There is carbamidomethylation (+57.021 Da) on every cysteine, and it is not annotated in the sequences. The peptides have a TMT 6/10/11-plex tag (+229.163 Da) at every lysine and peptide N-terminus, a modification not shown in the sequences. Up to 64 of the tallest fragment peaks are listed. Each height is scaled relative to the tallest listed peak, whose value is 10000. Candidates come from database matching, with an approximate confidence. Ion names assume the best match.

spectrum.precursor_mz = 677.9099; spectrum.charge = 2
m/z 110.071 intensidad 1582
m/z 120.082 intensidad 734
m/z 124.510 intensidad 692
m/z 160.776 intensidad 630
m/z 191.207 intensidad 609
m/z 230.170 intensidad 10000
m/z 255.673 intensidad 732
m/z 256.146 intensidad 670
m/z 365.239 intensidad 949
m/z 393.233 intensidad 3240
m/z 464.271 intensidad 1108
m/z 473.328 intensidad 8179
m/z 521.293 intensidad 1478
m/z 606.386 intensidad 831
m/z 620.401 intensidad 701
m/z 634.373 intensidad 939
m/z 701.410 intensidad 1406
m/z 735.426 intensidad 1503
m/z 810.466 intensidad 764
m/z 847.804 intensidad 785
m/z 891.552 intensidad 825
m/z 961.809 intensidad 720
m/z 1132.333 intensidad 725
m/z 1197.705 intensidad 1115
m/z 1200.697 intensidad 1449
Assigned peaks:
y2 +PK	473.328
y3 +F	620.401
y6 +GLT	891.552
b1 +Y	393.233
b2 +A	464.271
b3 +G	521.293
b4 +L	634.373
b5 +T	735.426
a1	365.239
a4	606.386
imm(F)	120.082
tag ion	230.170
Proposed sequence: YAGLTFPK
Reliability: 99%
Modified residues: only the fixed ones | Monoisotopic mass: 1353.8062 Da | Matched intensity: 72% | Bonds covered: 6 of 7 | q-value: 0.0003 | From protein: Mitogen-activated protein kinase 10 (MAPK10, P53779) | Position in protein: 304-311 | Species: Homo sapiens | Precursor neutral mass: 1353.805 Da

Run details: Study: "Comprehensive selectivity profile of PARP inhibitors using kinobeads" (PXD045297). Biological source: Homo sapiens. Sample conditions: material: lysate mix of HEK293, K-562, HepG2 cells and placenta; method: kinobeads pull-down, TMT labelled. Enzyme used for proteolysis: trypsin.